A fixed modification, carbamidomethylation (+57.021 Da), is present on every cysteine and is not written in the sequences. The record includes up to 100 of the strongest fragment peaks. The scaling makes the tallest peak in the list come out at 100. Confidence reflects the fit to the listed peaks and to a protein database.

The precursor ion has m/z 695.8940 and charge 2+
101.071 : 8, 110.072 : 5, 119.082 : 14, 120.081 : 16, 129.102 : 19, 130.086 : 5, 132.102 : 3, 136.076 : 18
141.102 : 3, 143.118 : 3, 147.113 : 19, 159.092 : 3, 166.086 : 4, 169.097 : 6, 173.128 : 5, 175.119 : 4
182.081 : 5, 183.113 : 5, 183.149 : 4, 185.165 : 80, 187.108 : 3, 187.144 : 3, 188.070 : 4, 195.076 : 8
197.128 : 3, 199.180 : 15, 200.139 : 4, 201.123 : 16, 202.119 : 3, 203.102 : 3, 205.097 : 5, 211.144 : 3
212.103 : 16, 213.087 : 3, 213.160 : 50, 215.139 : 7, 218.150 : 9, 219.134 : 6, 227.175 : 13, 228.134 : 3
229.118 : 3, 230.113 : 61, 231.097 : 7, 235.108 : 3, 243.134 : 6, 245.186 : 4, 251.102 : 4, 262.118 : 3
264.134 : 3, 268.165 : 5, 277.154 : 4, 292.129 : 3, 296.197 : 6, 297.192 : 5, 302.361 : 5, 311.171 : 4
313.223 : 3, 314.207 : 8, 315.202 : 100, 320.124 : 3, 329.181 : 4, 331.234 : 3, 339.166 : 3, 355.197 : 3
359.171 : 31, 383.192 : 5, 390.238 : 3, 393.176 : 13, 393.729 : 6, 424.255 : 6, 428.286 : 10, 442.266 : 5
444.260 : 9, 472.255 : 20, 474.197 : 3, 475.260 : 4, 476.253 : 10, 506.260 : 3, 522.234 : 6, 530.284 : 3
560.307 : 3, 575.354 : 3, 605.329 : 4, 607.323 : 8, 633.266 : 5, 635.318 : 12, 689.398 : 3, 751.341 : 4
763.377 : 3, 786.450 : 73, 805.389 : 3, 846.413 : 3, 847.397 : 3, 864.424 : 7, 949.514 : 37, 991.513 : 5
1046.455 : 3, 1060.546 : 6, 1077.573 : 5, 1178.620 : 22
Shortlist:
1. LVTQYPNFIPAK, probability 99%
Modified residues: none
Precursor mass error: +5.6 ppm
Bond coverage: 10 of 11
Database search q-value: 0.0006
Peak annotations:
315.20 y3
185.17 a2
786.45 y7
230.11 internal-TQ
213.16 b2
949.51 y8
359.17 internal-PNF
1178.62 y10
472.26 internal-PNFI
147.11 y1
129.10 y1-H2O
136.08 Y immonium
120.08 F immonium
212.10 internal-PN
201.12 y2-NH3
393.18 internal-TQY
428.29 y4
218.15 y2
314.21 b3
101.07 Q immonium
393.73 y7++
424.26 b4-H2O
522.23 internal-YPNF
1060.55 y9-NH3
169.10 internal-PA
296.20 b3-H2O
130.09 y1-NH3
442.27 b4
1077.57 y9
297.19 y3-H2O
183.15 internal-IP-CO
605.33 b5
329.18 internal-VTQ
475.26 y8++
311.17 internal-VTQ-H2O
200.14 y2-H2O
141.10 internal-PA-CO
264.13 internal-QY-CO
292.13 internal-QY
575.35 y5
689.40 y6
262.12 internal-NF
202.12 internal-TQ-CO
211.14 internal-IP

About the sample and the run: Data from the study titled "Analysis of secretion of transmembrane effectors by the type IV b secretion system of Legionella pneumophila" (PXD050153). Sampled organism(s): Legionella pneumophila. Proteolysis: trypsin. Instrument: Q Exactive, HCD.